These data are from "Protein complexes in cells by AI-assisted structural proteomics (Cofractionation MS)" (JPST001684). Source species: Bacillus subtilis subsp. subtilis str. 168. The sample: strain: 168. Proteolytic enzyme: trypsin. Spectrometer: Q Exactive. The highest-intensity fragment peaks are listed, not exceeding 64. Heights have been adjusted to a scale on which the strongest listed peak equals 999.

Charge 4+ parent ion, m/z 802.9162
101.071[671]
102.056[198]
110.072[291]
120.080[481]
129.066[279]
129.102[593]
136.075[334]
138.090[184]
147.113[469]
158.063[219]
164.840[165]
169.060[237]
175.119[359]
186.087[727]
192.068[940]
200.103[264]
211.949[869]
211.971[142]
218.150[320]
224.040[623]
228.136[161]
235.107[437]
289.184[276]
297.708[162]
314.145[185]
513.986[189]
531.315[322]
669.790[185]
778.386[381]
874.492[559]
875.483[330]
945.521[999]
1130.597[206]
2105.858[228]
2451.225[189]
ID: RYALPNSEVM(+15.99)IHQPLGGAQGQATEIEIAAK
Assignment confidence: probable
Alternative assignments: none found
Chemical formula: C139H226N40O45S
Error: +0.3 ppm
Backbone bonds with an ion: 8 of 29
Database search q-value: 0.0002
Species: Bacillus subtilis
Residues whose order the peaks leave open: R1-Q13, P14-Q19, G20-Q21, T23-I25, E26-I27
Assignments:
147.113,y1
218.150,y2
289.184,y3
531.315,y5
874.492,y8
945.521,y9
1130.597,y11
778.386,b13^2
129.102,y1-18
186.087,int GGA
314.145,int QGQ
101.071,imm. Q
102.056,imm. E
110.072,imm. H
136.075,imm. Y